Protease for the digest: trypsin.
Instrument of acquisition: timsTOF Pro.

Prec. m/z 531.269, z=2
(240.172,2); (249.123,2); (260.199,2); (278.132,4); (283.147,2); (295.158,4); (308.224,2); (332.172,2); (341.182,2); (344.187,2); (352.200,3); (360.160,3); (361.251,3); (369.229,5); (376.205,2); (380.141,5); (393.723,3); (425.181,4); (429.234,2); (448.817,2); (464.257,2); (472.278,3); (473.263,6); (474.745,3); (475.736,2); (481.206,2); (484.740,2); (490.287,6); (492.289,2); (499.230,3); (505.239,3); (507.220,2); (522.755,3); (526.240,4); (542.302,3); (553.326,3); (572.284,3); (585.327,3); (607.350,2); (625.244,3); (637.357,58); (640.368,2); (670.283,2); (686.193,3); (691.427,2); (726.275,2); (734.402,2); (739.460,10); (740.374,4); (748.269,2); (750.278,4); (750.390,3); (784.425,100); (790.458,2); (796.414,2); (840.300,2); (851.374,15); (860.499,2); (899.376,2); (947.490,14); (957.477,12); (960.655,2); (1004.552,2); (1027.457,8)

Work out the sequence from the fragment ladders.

For precursor m/z 531.269 and charge 2+: neutral mass 1060.523 Da.

Reading from the C-terminal end, the y series starts at water plus a proton (19.018):
y2 260.199: +241.181 = tentatively K + L/I, order unknown
y3 361.251: +101.052 = T
y4 490.287: +129.036 = E
y5 637.357: +147.070 = F
y6 784.425: +147.068 = F
y7 947.490: +163.065 = Y
From the last y ion to the intact peptide (MH+): 114.04 = N

So far the sequence reads NYFFET<241.181>, with masses in place of the unread parts.

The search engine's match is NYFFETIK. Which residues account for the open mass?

Gap 241.181 -> IK (241.179)
Whole peptide: calculated 1060.523 Da, measured 1060.523.

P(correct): 99%
Explained peaks: 260.199: y(2) | 361.251: y(3) | 425.181: b(3) | 472.278: y(4)-H2O | 473.263: y(4)-NH3 | 490.287: y(4) | 522.755: p-NH3²⁺ | 637.357: y(5) | 784.425: y(6) | 947.490: y(7)